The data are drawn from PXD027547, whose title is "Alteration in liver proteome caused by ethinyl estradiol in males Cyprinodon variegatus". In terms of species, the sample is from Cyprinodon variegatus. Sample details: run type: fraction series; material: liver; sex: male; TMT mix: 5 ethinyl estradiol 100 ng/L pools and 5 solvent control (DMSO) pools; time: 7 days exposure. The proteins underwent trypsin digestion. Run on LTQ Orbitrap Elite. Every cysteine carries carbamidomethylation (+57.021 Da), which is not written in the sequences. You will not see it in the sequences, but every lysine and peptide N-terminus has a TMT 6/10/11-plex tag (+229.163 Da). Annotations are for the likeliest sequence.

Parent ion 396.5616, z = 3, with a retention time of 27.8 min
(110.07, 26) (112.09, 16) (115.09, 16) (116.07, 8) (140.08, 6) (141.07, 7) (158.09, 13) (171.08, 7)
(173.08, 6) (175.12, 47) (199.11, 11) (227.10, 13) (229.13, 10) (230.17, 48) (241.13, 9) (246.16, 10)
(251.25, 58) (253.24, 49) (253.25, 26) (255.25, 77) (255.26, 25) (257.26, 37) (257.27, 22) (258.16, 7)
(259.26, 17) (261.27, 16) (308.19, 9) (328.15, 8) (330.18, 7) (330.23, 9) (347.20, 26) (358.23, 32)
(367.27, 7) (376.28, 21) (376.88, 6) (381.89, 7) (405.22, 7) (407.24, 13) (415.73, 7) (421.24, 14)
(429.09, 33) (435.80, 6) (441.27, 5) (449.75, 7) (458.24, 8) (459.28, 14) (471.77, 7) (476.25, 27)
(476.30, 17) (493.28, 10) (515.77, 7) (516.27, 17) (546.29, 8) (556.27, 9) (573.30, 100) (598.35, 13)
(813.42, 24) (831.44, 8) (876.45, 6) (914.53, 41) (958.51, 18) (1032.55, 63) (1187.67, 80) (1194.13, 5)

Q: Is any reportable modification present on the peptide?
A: No modification to report.

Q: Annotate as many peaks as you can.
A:
ion	m/z
immonium R-NH3	112.09
y1-NH3	158.09
y1	175.12
y2-NH3	229.13
tag ion	230.17
y2	246.16
b3^2+	308.19
internal-PET	328.15
y3-NH3	330.18
a1	330.23
y3	347.20
b1	358.23
y7^2+	415.73
b5^2+	421.24
b2-H2O	441.27
y4-H2O	458.24
b2	459.28
b6^2+	471.77
y4	476.25
y5-NH3	556.27
y5	573.30
b3-NH3	598.35
y7-NH3	813.42
p	1187.67

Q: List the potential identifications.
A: QTRPETAR - 99%

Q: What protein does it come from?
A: Ribosomal protein S10 (A0A3Q2FWB5), residues 97 to 104.